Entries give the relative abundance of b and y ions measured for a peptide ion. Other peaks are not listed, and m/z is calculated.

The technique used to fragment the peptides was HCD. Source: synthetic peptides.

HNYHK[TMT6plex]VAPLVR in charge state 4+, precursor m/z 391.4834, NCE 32
{175.119, 40} "y1"
{242.666, 25} "y4^2+"
{252.109, 21} "b2"
{274.187, 13} "y2"
{276.619, 78} "b4^2+"
{278.184, 1} "y5^2+"
{303.835, 58} "b5^3+"
{336.857, 18} "b6^3+"
{360.536, 7} "b7^3+"
{387.271, 20} "y3"
{415.172, 27} "b3"
{455.248, 58} "b5^2+"
{484.324, 100} "y4"
{504.782, 6} "b6^2+"
{506.347, 14} "y7^2+"
{540.301, 6} "b7^2+"
{552.231, 4} "b4"
{555.361, 29} "y5"
{654.430, 14} "y6"

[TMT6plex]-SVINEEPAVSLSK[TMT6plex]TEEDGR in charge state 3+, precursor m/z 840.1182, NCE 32
{175.119, 9} "y1"
{232.140, 100} "y2"
{317.202, 14} "b1"
{347.167, 10} "y3"
{416.271, 19} "b2"
{476.210, 7} "y4"
{529.355, 15} "b3"
{643.398, 8} "b4"
{675.857, 7} "y10^2+"
{706.300, 4} "y6"
{772.440, 17} "b5"
{809.436, 42} "y13^2+"
{873.957, 8} "y14^2+"
{901.483, 37} "b6"
{907.027, 7} "b13^2+"
{938.479, 5} "y15^2+"
{995.500, 7} "y16^2+"
{1022.072, 5} "b15^2+"
{1052.042, 7} "y17^2+"
{1069.573, 5} "b8"
{1086.594, 6} "b16^2+"
{1101.576, 6} "y18^2+"
{1144.107, 45} "b17^2+"
{1150.590, 6} "y8"
{1172.618, 7} "b18^2+"
{1350.706, 4} "y10"

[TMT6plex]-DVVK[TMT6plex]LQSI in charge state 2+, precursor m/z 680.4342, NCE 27
{219.134, 2} "y2"
{345.197, 21} "b1"
{347.193, 2} "y3"
{444.266, 13} "b2"
{450.800, 18} "b4^2+"
{460.277, 1} "y4"
{507.342, 26} "b5^2+"
{543.334, 12} "b3"
{571.371, 100} "b6^2+"
{614.887, 56} "b7^2+"
{817.534, 9} "y5"
{900.592, 2} "b4"
{916.603, 7} "y6"
{1013.676, 3} "b5"
{1015.671, 8} "y7"

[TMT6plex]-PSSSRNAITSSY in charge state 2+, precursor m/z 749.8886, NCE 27
{182.081, 18} "y1"
{269.113, 32} "y2"
{356.145, 8} "y3"
{414.255, 8} "b2"
{429.735, 15} "b6^2+"
{457.193, 15} "y4"
{465.254, 15} "b7^2+"
{501.287, 6} "b3"
{521.796, 32} "b8^2+"
{572.320, 40} "b9^2+"
{588.319, 6} "b4"
{659.352, 100} "b11^2+"
{744.420, 12} "b5"
{929.500, 4} "b7"
{998.490, 7} "y9"
{1042.584, 19} "b8"
{1085.522, 10} "y10"
{1143.632, 8} "b9"
{1172.554, 8} "y11"
{1230.664, 4} "b10"

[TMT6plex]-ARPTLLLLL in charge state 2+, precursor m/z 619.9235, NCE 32
{132.102, 3} "y1"
{245.186, 16} "y2"
{358.270, 1} "y3"
{384.750, 3} "b5^2+"
{441.292, 24} "b6^2+"
{457.308, 1} "b2"
{497.834, 87} "b7^2+"
{554.376, 100} "b8^2+"
{768.493, 3} "b5"
{881.577, 12} "b6"
{994.661, 26} "b7"
{1107.745, 3} "b8"

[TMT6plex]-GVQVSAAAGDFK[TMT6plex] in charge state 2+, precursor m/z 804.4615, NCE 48
{287.192, 92} "b1"
{376.276, 25} "y1"
{386.260, 88} "b2"
{514.319, 100} "b3"
{523.344, 43} "y2"
{613.387, 25} "b4"
{695.393, 6} "y4"
{700.419, 33} "b5"
{766.430, 6} "y5"
{771.456, 12} "b6"
{837.467, 3} "y6"
{842.493, 9} "b7"
{995.536, 3} "y8"

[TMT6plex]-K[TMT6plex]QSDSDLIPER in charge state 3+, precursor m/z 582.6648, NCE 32
{175.119, 47} "y1"
{294.218, 7} "b1^2+"
{358.247, 6} "b2^2+"
{401.214, 14} "y3"
{401.763, 5} "b3^2+"
{459.276, 51} "b4^2+"
{502.792, 3} "b5^2+"
{514.298, 4} "y4"
{560.306, 100} "b6^2+"
{587.428, 1} "b1"
{616.848, 56} "b7^2+"
{627.382, 33} "y5"
{673.390, 46} "b8^2+"
{721.916, 1} "b9^2+"
{742.409, 2} "y6"
{786.438, 14} "b10^2+"
{829.441, 13} "y7"
{944.468, 2} "y8"
{1031.500, 2} "y9"
{1159.559, 2} "y10"
{1232.689, 2} "b7"
{1345.773, 2} "b8"